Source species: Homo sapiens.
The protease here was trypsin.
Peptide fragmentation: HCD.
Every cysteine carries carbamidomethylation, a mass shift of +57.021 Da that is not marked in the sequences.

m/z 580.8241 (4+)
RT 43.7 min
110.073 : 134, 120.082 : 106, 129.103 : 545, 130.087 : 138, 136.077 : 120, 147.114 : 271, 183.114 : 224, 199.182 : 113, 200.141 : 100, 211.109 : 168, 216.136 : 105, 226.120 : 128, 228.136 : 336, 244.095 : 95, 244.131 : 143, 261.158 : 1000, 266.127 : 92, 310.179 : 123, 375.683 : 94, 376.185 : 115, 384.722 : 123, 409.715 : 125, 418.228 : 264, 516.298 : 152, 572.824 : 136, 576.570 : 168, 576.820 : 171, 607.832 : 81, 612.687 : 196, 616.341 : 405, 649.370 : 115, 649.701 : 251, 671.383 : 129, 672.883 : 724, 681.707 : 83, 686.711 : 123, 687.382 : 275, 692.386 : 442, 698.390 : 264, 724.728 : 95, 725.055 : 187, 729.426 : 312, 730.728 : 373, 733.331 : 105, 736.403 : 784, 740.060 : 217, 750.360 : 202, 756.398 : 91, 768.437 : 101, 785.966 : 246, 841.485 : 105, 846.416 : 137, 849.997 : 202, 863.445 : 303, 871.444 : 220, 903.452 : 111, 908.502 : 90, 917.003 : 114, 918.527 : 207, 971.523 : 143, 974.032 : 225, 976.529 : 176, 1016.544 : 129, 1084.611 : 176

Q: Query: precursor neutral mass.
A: That works out to 2319.267 Da: (m/z − 1.00728) × 4.

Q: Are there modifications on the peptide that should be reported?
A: No modifications to list.

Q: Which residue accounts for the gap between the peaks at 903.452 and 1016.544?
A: The spacing of 113.092 matches leucine or isoleucine (L/I), whose residue mass is 113.084.

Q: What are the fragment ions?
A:
- 110.073: H immonium
- 129.103: y1-H2O
- 130.087: y1-NH3
- 147.114: y1
- 200.141: a2
- 211.109: b2-NH3
- 216.136: internal-SK
- 228.136: b2
- 244.095: internal-NE
- 244.131: y2-NH3
- 261.158: y2
- 266.127: internal-QH
- 375.683: b6²⁺
- 376.185: y3
- 572.824: y9²⁺
- 576.570: precursor-NH3⁴⁺
- 576.820: precursor-NH3⁴⁺ M+1
- 607.832: y10-NH3²⁺
- 612.687: y15³⁺
- 616.341: y10²⁺
- 672.883: y11²⁺
- 687.382: b17³⁺
- 698.390: y17³⁺
- 729.426: y12²⁺
- 733.331: b6-NH3
- 736.403: y18³⁺
- 750.360: b6
- 785.966: y13²⁺
- 841.485: y14-NH3²⁺
- 846.416: b7-NH3
- 849.997: y14²⁺
- 863.445: b7
- 903.452: y7
- 918.527: y15²⁺
- 976.529: b8
- 1016.544: y8

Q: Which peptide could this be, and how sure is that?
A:
#1 LNEQHQLILSKLLREEDNK | near certain

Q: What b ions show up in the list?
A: b2, b6, b7, b8 and b17.

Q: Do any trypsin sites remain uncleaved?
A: 2 skipped, after K11 and R14.